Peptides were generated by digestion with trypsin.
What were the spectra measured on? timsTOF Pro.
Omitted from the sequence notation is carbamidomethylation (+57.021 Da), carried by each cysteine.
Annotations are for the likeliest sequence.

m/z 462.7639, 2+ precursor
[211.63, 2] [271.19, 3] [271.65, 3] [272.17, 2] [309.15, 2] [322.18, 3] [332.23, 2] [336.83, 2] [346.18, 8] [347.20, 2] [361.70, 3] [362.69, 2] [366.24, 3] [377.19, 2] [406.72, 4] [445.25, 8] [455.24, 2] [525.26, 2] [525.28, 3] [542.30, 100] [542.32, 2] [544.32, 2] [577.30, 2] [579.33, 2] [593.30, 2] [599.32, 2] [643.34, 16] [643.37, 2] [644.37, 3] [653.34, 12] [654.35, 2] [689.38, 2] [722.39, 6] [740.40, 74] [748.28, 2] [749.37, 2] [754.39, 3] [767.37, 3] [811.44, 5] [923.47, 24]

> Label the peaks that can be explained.
271.65: y5 2+
322.18: y6 2+
346.18: y3
361.70: y7-H2O 2+
445.25: y4
525.28: y5-NH3
542.30: y5
643.34: y6
722.39: y7-H2O
740.40: y7
811.44: y8

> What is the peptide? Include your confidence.
LAPTPVGNR, probability 99%